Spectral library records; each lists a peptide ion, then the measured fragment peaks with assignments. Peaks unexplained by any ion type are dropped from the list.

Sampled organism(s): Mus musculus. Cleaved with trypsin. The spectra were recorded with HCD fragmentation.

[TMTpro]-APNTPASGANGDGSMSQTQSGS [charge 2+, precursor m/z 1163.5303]
1. 376.251:1000 (b1)
2. 688.394:626 (b4)
3. 856.484:227 (b6)
4. 230.113:218 (internal QT)
5. 587.347:194 (b3)
6. 1185.617:194 (b10)
7. 943.516:187 (b7)
8. 1071.573:182 (b9)
9. 348.256:179 (a1)
10. 1357.668:163 (b12)
11. 216.098:136 (internal NT)
12. 1632.761:121 (b15)
13. 1501.724:118 (b14)
14. 317.145:102 (internal SQT)
15. 1000.538:99 (b8)
16. 660.399:97 (a4)
17. 1847.852:95 (b17)
18. 360.151:85 (y4-H2O)
19. 1638.661:77 (y18)
20. 305.214:76 (tag ion)
21. 1950.803:71 (y21)
22. 1719.789:69 (b16)
23. 212.103:67 (internal PN)
24. 299.135:65 (internal SQT-H2O)
25. 378.161:63 (y4)
26. 670.381:53 (b4-H2O)
27. 479.211:53 (y5)
28. 1614.756:52 (b15-H2O)
29. 828.491:51 (a6)
30. 1414.688:51 (b13)
31. 145.061:50 (y2-H2O)
32. 461.199:46 (y5-H2O)
33. 1043.576:45 (a9)
34. 1604.769:45 (a15)
35. 1242.642:43 (b11)
36. 163.071:40 (y2)
37. 198.087:39 (internal NT-H2O)
38. 313.150:39 (internal PNT)
39. 589.258:38 (y6-H2O)
40. 1701.772:38 (b16-H2O)
41. 232.093:36 (y3-H2O)
42. 1483.705:35 (b14-H2O)
43. 1829.838:35 (b17-H2O)
44. 445.204:34 (internal SQTQ)
45. 676.289:32 (y7-H2O)
46. 1141.442:29 (y12)
Chance of being right: 0.99

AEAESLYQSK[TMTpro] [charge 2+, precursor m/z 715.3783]
1. 829.474:1000 (y4)
2. 538.352:783 (y2)
3. 666.411:644 (y3)
4. 201.087:459 (b2)
5. 451.320:280 (y1)
6. 1029.589:260 (y6)
7. 649.384:210 (y3-NH3)
8. 942.558:204 (y5)
9. 272.124:197 (b3)
10. 173.092:131 (a2)
11. 270.108:121 (internal AES-H2O)
12. 288.119:121 (internal AES)
13. 136.076:120 (immonium Y)
14. 648.401:78 (y3-H2O)
15. 583.271:68 (b6-H2O)
16. 401.167:66 (b4)
17. 601.282:64 (b6)
18. 573.288:50 (a6)
19. 470.188:50 (b5-H2O)
20. 292.129:47 (internal YQ)
21. 330.130:46 (internal EAE)
22. 312.119:43 (internal EAE-H2O)
23. 488.198:43 (b5)
24. 183.076:37 (b2-H2O)
25. 199.071:37 (internal ES-H2O)
26. 173.128:37 (internal SL-CO)
27. 401.202:36 (internal AESL)
28. 1158.634:33 (y7)
29. 201.123:32 (internal SL)
30. 812.447:31 (y4-NH3)
31. 811.463:31 (y4-H2O)
32. 217.082:28 (internal ES)
33. 373.171:27 (a4)
34. 1229.673:26 (y8)
35. 746.334:25 (b7-H2O)
36. 764.345:24 (b7)
37. 383.158:24 (b4-H2O)
38. 305.214:24 (tag ion)
Chance of being right: 0.99

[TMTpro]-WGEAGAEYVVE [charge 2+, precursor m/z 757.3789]
1. 1005.495:1000 (b7)
2. 136.076:805 (immonium Y)
3. 1168.558:375 (b8)
4. 805.416:269 (b5)
5. 876.453:223 (b6)
6. 748.395:152 (b4)
7. 247.129:147 (y2)
8. 677.357:131 (b3)
9. 1267.629:116 (b9)
10. 148.060:104 (y1)
11. 201.087:62 (internal EA)
12. 491.293:59 (b1)
13. 1140.565:59 (a8)
14. 235.144:54 (internal YV-CO)
15. 293.113:48 (internal EY)
16. 258.108:48 (internal GEA)
17. 977.499:46 (a7)
18. 171.149:44 (internal VV-CO)
19. 265.118:31 (internal EY-CO)
20. 263.139:30 (internal YV)
21. 199.144:28 (internal VV)
22. 329.145:23 (internal EAGA)
23. 1239.636:18 (a9)
24. 787.406:18 (b5-H2O)
25. 548.315:17 (b2)
26. 848.456:15 (a6)
27. 858.443:14 (b6-H2O)
28. 730.384:12 (b4-H2O)
29. 720.402:12 (a4)
30. 305.214:12 (tag ion)
31. 364.150:12 (internal AEY)
32. 987.481:11 (b7-H2O)
Chance of being right: 0.99